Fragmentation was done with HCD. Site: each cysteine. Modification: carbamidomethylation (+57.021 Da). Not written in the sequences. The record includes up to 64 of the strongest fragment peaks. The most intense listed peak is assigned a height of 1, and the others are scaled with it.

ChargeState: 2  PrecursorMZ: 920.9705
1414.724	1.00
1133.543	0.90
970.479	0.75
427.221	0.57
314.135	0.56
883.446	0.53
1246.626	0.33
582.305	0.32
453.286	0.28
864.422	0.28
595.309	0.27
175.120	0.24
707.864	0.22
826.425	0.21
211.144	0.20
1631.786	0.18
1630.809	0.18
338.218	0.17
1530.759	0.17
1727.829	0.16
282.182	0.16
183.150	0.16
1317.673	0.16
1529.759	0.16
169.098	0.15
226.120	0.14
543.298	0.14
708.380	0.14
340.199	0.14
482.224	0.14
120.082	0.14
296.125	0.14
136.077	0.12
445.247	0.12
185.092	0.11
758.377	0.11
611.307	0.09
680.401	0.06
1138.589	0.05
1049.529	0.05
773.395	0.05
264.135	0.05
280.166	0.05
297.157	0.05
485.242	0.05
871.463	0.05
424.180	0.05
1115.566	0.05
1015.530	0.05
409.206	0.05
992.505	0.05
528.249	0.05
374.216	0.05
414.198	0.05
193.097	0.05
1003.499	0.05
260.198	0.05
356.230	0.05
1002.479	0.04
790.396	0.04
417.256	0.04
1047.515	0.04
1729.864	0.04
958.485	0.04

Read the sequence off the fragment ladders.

Charge 2+ and m/z 920.9705 put the neutral mass of the precursor at 1839.926 Da.

With water plus a proton (19.018) as the starting point, the y ladder from the C-terminus reads:
y1 175.120: +156.102 = R
y3 485.242: +310.122 = a gap that could be F + Y
y4 582.305: +97.063 = P
y6 826.425: +244.120 = a gap that could be F + P, or L/I + M
y7 883.446: +57.021 = G
y8 970.479: +87.033 = S
y9 1133.543: +163.064 = Y
y10 1246.626: +113.083 = L/I
y11 1317.673: +71.047 = A
y12 1414.724: +97.051 = P
y13 1529.759: +115.035 = D
y14 1630.809: +101.050 = T
How far from the last y ion to MH+? 210.12 = a gap that could be L/I + P

The b ions, taken from the N-terminus, build up from a proton (1.007):
b2 211.144: +210.137 = a gap that could be L/I + P
b4 427.221: +216.077 = a gap that could be D + T, or E + S
b6 595.309: +168.088 = a gap that could be A + P
b7 708.380: +113.071 = L/I
b8 871.463: +163.083 = Y
b9 958.485: +87.022 = S

Partial sequence: <210.137>TDPALYSG<244.120>P<310.122>R. Each L may be isoleucine.

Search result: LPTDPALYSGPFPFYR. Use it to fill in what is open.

Gap 210.137 -> LP (210.137)
Gap 244.120 -> PF (244.121)
Gap 310.122 -> FY (310.132)
Its calculated mass is 1839.920 Da, and the precursor gives 1839.926.

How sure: near certain, 99%
Fragment matches: 175.12 = y1; 485.24 = y3; 582.31 = y4; 826.43 = y6; 883.45 = y7; 970.48 = y8; 1133.54 = y9; 1246.63 = y10; 1317.67 = y11; 1414.72 = y12; 707.86 = y12++; 1529.76 = y13; 1630.81 = y14; 1727.83 = y15; 864.42 = y15++; 211.14 = b2; 427.22 = b4; 595.31 = b6; 708.38 = b7; 871.46 = b8; 958.49 = b9; 1015.53 = b10; 409.21 = b4-H2O; 183.15 = a2; 680.40 = a7; 169.10 = int(PA); 282.18 = int(PAL); 296.13 = int(PTD-H2O); 314.14 = int(PTD); 445.25 = int(PALY); 482.22 = int(PTDPA); 120.08 = immonium F; 136.08 = immonium Y; 1530.76 = y13 13C